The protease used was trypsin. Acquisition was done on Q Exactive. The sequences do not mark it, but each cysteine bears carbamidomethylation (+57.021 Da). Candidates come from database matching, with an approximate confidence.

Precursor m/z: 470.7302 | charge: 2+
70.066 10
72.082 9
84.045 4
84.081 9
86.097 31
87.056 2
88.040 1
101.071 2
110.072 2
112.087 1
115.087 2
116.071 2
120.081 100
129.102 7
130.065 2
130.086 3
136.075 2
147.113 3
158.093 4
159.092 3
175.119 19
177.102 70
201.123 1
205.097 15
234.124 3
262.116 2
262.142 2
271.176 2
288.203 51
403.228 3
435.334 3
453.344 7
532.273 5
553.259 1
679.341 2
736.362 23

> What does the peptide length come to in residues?
8 residues in total.

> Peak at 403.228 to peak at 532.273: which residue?
The spacing comes out at 129.045. That corresponds to glutamate (E), residue mass 129.043.

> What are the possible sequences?
GFGFEDIR [high]

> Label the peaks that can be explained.
175.119: y1 | 288.203: y2 | 403.228: y3 | 532.273: y4 | 679.341: y5 | 736.362: y6 | 205.097: b2 | 262.116: b3 | 158.093: y1-NH3 | 271.176: y2-NH3 | 177.102: a2 | 234.124: a3 | 84.045: imm. E-H2O | 86.097: imm. L/I | 88.040: imm. D | 112.087: imm. R-NH3 | 120.081: imm. F

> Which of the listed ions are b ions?
b2 and b3.